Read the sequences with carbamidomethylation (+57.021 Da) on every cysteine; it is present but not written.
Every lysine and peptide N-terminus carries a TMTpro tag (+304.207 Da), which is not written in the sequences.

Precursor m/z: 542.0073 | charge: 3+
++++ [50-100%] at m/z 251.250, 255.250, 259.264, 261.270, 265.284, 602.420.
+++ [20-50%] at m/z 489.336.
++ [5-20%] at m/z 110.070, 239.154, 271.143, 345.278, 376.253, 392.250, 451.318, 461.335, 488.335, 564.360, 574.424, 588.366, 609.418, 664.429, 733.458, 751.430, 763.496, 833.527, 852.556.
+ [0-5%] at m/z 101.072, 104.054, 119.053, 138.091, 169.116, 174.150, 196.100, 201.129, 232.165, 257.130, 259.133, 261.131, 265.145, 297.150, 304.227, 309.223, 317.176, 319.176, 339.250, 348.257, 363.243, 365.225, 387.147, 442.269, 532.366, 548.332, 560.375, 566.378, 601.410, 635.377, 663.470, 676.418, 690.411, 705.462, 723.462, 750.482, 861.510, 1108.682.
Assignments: imm Q 101.072, imm M 104.054, a1 348.257, b1 376.253, y1 451.318, a2 461.335, b2 489.336, y2-17 548.332, a3 574.424, b3 602.420, y3 664.429, a4 705.462, b4 733.458, y4 763.496, a5 833.527, b5 861.510
Putative peptide: ALLMQVVNK
Est. probability: 0.99
Monoisotopic mass: 1623.0039 Da | Error: -2.3 ppm | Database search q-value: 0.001 | Source protein: CCAAT/enhancer-binding protein zeta (Cebpz, G3HX93) | Position in protein: 381-389 | Species: Cricetulus griseus | Precursor neutral mass: 1623.000 Da | Order not shown by the fragments: V7-N8

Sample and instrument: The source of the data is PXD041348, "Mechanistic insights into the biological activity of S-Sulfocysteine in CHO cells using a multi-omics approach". Organism: Cricetulus griseus. The study examines how S-sulfocysteine, a cysteine derivative used in feeds, is taken up and metabolized by antibody-producing CHO-K1 GS cells during a fed-batch process. Cells fed cysteine or S-sulfocysteine were sampled over culture days for metabolomics and TMT-based proteomics. These runs are high-pH fractions of one TMT-multiplexed day-10 proteome sample. Experimental condition: run type: fraction series; strain: CHO-K1 GS; material: cells; extract: tryptic peptides, high pH reversed-phase fraction; fraction: fraction 4. The peptides result from digestion with trypsin. The experiment used timsTOF Pro as its mass spectrometer.